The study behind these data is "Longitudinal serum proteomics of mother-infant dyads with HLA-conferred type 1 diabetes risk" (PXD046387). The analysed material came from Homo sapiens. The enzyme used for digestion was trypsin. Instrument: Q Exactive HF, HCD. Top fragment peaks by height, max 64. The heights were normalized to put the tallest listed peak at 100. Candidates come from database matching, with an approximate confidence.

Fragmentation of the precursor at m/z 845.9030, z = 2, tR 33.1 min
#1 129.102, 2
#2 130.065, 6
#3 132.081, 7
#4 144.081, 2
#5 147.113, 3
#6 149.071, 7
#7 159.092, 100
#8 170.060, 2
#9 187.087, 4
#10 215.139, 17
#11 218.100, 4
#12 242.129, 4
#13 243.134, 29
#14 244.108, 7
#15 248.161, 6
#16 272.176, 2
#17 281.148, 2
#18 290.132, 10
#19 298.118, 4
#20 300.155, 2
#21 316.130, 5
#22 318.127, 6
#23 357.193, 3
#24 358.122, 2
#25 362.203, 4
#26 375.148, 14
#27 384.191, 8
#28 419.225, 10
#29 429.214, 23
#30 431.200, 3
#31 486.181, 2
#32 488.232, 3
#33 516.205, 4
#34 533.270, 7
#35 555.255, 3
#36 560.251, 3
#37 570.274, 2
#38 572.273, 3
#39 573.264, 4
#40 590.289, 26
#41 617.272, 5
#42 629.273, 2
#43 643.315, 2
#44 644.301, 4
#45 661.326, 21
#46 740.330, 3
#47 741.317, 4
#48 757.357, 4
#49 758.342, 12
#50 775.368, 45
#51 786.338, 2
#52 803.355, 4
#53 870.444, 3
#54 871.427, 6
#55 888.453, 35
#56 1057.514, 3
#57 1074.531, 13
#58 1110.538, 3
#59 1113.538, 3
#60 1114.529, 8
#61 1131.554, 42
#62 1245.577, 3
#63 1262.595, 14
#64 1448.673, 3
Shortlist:
1) LEWMGWINAGNGNTK | 99%
Modifications: none
Theoretical neutral mass: 1689.7933 Da
Precursor error: -1.1 ppm
Explained intensity: 86%
Backbone bonds with an ion: 13 of 14
Protein: Immunoglobulin heavy variable 1-3 (IGHV1-3, A0A0C4DH29)
Position in protein: 64-78
Protein's organism: Homo sapiens
Observed mass: 1689.791 Da
Order taken from the database: L1-E2
Ion assignments:
#1 129.102, 2 = y1-H2O
#2 130.065, 6 = ?
#3 132.081, 7 = ?
#4 144.081, 2 = ?
#5 147.113, 3 = y1
#6 149.071, 7 = ?
#7 159.092, 100 = imm(W)
#8 170.060, 2 = ?
#9 187.087, 4 = ?
#10 215.139, 17 = a2
#11 218.100, 4 = ?
#12 242.129, 4 = ?
#13 243.134, 29 = b2
#14 244.108, 7 = internal GW
#15 248.161, 6 = y2
#16 272.176, 2 = ?
#17 281.148, 2 = ?
#18 290.132, 10 = internal WM-CO
#19 298.118, 4 = internal EW-H2O
#20 300.155, 2 = ?
#21 316.130, 5 = internal EW
#22 318.127, 6 = internal WM
#23 357.193, 3 = internal GWI
#24 358.122, 2 = ?
#25 362.203, 4 = y3
#26 375.148, 14 = internal WMG
#27 384.191, 8 = ?
#28 419.225, 10 = y4
#29 429.214, 23 = b3
#30 431.200, 3 = ?
#31 486.181, 2 = ?
#32 488.232, 3 = internal MGWI
#33 516.205, 4 = ?
#34 533.270, 7 = y5
#35 555.255, 3 = ?
#36 560.251, 3 = b4
#37 570.274, 2 = ?
#38 572.273, 3 = y6-H2O
#39 573.264, 4 = y6-NH3
#40 590.289, 26 = y6
#41 617.272, 5 = b5
#42 629.273, 2 = ?
#43 643.315, 2 = y7-H2O
#44 644.301, 4 = y7-NH3
#45 661.326, 21 = y7
#46 740.330, 3 = ?
#47 741.317, 4 = ?
#48 757.357, 4 = y8-H2O
#49 758.342, 12 = y8-NH3
#50 775.368, 45 = y8
#51 786.338, 2 = ?
#52 803.355, 4 = b6
#53 870.444, 3 = y9-H2O
#54 871.427, 6 = y9-NH3
#55 888.453, 35 = y9
#56 1057.514, 3 = y10-NH3
#57 1074.531, 13 = y10
#58 1110.538, 3 = ?
#59 1113.538, 3 = y11-H2O
#60 1114.529, 8 = y11-NH3
#61 1131.554, 42 = y11
#62 1245.577, 3 = y12-NH3
#63 1262.595, 14 = y12
#64 1448.673, 3 = y13